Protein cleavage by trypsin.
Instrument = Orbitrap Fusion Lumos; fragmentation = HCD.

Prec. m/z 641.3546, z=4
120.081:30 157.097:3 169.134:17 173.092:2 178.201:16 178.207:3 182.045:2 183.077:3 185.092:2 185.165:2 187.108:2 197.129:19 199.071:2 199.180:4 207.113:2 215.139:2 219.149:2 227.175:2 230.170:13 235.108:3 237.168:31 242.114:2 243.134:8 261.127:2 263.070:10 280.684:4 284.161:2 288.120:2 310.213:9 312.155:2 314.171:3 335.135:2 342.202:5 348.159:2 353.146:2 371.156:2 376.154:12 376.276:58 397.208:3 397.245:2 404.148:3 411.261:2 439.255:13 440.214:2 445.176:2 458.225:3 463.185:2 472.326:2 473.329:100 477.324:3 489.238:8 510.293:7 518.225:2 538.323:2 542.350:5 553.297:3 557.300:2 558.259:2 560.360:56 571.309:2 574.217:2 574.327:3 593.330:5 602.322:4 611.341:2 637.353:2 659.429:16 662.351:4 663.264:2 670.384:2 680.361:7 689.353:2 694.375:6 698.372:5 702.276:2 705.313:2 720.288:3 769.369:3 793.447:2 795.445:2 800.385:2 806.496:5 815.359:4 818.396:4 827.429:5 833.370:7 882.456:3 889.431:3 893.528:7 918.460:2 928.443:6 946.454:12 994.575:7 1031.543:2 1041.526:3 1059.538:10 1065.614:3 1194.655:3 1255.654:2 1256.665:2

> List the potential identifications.
LIDM[Oxidation]LSEAGLPVIEATSFVSPK[TMT6plex]
Probability correct: 0.99

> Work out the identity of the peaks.
y2 473.33 | y1 376.28 | y3 560.36 | y2++ 237.17 | immonium F 120.08 | internal-PV 197.13 | internal-PV-CO 169.13 | y4 659.43 | internal-PVIE 439.26 | cleaved tag 230.17 | b9 946.45 | internal-IDM[Oxidation] 376.15 | internal-DM[Oxidation] 263.07 | b10 1059.54 | internal-LPV 310.21 | b4 489.24 | internal-IE 243.13 | y6 893.53 | internal-PVIEA 510.29 | y7 994.58 | b9-H2O 928.44 | y5 806.50 | b3 342.20 | y3-H2O 542.35 | b5 602.32 | b7 818.40 | a2 199.18 | y3++ 280.68 | b9-CH4SO 882.46 | y8 1065.61 | internal-IEA 314.17 | b10-H2O 1041.53 | internal-SP-CO 157.10 | y9 1194.66 | internal-SF 235.11 | a5 574.33 | b8 889.43 | b5-CH4SO 538.32 | b7-H2O 800.39 | internal-SP 185.09 | internal-SF-CO 207.11 | internal-SEA 288.12 | a9 918.46 | internal-M[Oxidation]L 261.13 | internal-PVIEAT 611.34 | internal-VSP 284.16 | b12 iso1 1256.67 | internal-VS 187.11 | b12 1255.65 | a10 1031.54 | internal-DM[Oxidation]LS 463.19 | internal-IE-CO 215.14 | b6 689.35 | b2 227.18 | internal-AT 173.09 | internal-M[Oxidation]LS 348.16

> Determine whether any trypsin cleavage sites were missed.
Missed cleavages: none.

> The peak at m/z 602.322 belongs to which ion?
The ion b5 accounts for m/z 602.322: the first 5 residues (LIDML), charge 1+.

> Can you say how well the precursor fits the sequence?
Calc. m/z 641.3539, error +1.1 ppm.

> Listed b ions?
b2, b3, b4, b5, b6, b7, b8, b9, b10 and b12.